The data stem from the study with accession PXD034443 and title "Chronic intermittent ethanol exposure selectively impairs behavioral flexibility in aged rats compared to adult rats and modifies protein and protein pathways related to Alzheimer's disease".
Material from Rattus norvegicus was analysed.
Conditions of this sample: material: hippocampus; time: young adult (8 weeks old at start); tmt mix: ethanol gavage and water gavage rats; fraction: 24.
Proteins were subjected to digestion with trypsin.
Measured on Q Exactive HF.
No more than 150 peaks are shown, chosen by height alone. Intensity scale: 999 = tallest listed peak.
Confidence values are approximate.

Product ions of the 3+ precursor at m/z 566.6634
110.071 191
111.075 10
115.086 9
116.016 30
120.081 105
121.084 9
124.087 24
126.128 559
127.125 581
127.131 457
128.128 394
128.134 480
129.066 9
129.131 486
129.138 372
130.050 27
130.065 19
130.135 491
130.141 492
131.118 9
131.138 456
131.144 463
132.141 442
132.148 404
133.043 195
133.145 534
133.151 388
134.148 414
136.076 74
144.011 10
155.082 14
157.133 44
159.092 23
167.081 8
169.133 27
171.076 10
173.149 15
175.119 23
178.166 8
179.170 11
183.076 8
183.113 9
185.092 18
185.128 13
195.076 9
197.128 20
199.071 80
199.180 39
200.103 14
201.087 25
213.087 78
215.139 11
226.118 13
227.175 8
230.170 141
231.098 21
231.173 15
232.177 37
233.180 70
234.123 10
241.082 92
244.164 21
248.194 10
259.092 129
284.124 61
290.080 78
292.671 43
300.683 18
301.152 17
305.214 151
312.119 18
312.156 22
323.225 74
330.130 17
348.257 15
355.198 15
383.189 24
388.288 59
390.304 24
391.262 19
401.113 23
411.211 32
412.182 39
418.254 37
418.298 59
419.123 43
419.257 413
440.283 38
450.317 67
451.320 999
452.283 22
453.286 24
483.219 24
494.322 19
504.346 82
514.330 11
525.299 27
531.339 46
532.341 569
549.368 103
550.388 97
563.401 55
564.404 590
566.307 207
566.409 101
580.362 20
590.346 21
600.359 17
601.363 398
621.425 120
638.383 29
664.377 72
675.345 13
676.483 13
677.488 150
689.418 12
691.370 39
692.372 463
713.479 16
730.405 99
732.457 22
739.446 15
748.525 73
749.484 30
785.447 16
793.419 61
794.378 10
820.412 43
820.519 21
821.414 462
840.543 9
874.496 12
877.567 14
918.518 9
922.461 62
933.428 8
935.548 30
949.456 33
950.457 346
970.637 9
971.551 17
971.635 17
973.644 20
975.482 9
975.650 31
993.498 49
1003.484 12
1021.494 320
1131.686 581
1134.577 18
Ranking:
#1 [+304.2071]-NLC[+57.0215]EEALLK[+304.2071] | firm, 99%
Mods: a TMTpro tag on the N-terminus, carbamidomethylation on C3 and a TMTpro tag on K9 | Molecular formula: C62[13C]14H130N14[15N]4O22S | Mass error: +0.3 ppm | Intensity explained: 75% | Bond coverage: 8 of 8 | Taxon: Rattus norvegicus | Order not fixed by the main ion series: none
Matched peaks: 451.320: y1; 564.404: y2; 677.488: y3; 748.525: y4; 877.567: y5; 419.257: b1; 532.341: b2; 692.372: b3; 821.414: b4; 950.457: b5; 1021.494: b6; 1134.577: b7; 514.330: b2-H2O; 675.345: b3-NH3; 933.428: b5-NH3; 1003.484: b6-H2O; 391.262: a1; 504.346: a2; 664.377: a3; 793.419: a4; 922.461: a5; 993.498: a6; 157.133: internal-AL-CO; 183.076: internal-EA-H2O; 185.128: internal-AL; 199.180: internal-LL-CO; 201.087: internal-EA; 227.175: internal-LL; 231.098: internal-EE-CO; 241.082: internal-EE-H2O; 259.092: internal-EE; 290.080: internal-C[+57.0215]E; 312.119: internal-EEA-H2O; 330.130: internal-EEA; 401.113: internal-C[+57.0215]EE-H2O; 419.123: internal-C[+57.0215]EE; 133.043: immonium C(cam); 305.214: intact tag; 126.128: reporter; 127.125: reporter; 127.131: reporter; 128.128: reporter; 128.134: reporter; 129.131: reporter; 129.138: reporter; 130.135: reporter; 130.141: reporter; 131.138: reporter; 131.144: reporter; 132.141: reporter; 132.148: reporter; 133.145: reporter; 133.151: reporter; 134.148: reporter